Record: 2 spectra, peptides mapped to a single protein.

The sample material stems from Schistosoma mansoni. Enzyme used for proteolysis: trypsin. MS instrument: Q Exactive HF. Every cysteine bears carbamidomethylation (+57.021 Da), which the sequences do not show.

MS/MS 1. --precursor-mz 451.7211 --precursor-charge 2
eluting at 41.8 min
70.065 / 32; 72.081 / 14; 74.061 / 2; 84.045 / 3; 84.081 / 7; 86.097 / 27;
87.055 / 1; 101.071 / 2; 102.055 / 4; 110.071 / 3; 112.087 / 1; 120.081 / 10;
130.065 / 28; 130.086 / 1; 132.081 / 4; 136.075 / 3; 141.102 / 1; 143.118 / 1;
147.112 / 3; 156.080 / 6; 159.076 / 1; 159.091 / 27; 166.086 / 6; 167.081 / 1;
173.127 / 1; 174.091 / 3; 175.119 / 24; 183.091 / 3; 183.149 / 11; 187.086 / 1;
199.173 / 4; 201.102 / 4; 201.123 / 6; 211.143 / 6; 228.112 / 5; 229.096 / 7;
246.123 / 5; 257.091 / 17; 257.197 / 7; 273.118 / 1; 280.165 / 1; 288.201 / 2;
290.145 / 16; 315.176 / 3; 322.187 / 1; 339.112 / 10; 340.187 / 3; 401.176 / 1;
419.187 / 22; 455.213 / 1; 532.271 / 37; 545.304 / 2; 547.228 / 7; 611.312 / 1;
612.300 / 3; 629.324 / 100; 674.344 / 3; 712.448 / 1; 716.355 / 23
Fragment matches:
70.065: immonium P
84.045: immonium E-H2O
86.097: immonium L/I
102.055: immonium E
112.087: immonium R-NH3
159.091: immonium W
175.119: y1
183.149: int PL-CO
211.143: int PL
246.123: a2
273.118: y2-NH3
290.145: y2
340.187: int PLE
401.176: y3-H2O
419.187: y3
455.213: int PLED
532.271: y4
611.312: y5-H2O
612.300: y5-NH3
629.324: y5
716.355: y6
Top hit: WSPLEDR [near certain]

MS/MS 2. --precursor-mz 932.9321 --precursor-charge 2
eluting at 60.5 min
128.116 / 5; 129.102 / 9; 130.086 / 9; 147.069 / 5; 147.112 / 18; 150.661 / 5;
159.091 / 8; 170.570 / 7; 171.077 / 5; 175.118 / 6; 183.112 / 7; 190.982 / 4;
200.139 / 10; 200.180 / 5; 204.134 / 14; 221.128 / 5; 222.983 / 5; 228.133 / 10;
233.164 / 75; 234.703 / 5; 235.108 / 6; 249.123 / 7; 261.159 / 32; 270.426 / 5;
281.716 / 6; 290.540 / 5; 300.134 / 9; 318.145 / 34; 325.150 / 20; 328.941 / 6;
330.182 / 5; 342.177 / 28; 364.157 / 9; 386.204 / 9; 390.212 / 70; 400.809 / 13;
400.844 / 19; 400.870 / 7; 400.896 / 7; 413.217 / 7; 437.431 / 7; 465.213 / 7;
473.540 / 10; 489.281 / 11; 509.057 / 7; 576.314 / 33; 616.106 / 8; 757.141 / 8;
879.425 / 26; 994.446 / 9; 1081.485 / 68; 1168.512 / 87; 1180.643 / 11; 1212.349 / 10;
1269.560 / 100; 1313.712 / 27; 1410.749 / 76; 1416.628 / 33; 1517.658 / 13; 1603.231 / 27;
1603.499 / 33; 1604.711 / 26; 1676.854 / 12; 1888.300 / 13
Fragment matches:
129.102: y1-H2O
130.086: y1-NH3
147.112: y1
159.091: immonium W
204.134: y2
221.128: int TF-CO
233.164: a2
235.108: int FS
249.123: int TF
261.159: b2
330.182: b3-H2O
390.212: y3
489.281: y4
576.314: y5
879.425: y8
994.446: y9
1081.485: y10
1168.512: y11
1269.560: y12
1416.628: y13
1604.711: y15
Top hit: IFSTFTSSDSSESVWGK [near certain]

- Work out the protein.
  Actin-related protein 2/3 complex subunit (A0A5K4F1Q8).

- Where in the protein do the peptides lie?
  WSPLEDR (109-115), IFSTFTSSDSSESVWGK (173-189).

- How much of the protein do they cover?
  The covered part amounts to 24 of 373 residues (6%).